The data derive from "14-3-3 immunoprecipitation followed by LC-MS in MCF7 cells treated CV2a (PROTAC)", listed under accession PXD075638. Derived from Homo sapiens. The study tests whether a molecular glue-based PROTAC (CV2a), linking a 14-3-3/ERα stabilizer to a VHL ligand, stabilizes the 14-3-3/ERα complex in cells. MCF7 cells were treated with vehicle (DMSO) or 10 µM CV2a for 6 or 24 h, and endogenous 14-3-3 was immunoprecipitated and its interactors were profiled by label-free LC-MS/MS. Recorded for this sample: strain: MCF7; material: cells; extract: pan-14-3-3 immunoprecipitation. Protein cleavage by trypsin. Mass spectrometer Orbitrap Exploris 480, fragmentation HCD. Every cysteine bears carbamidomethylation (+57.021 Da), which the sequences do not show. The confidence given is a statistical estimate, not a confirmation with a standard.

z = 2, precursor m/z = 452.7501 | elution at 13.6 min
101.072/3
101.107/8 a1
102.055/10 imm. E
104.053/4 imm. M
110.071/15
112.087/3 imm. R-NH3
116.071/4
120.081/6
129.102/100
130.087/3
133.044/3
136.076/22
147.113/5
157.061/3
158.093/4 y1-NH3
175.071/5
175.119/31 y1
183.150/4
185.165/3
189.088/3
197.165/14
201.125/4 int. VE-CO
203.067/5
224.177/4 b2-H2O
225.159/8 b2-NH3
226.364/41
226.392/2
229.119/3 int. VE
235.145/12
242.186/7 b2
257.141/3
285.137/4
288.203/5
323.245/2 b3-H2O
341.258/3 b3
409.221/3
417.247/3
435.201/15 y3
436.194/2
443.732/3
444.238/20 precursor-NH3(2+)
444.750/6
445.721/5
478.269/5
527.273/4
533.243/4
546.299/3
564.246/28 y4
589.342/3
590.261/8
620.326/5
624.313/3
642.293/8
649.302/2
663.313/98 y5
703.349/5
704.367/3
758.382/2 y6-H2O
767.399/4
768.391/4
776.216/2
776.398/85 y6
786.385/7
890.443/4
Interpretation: KLVEMER - confident, 99%
Mods: none
Molecular formula: C38H69N11O12S
Calculated monoisotopic mass: 903.4848 Da
Precursor mass error: +0.9 ppm
Explained intensity: 49%
Backbone bonds with an ion: 5 of 6
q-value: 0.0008
Order taken from the database: M5-E6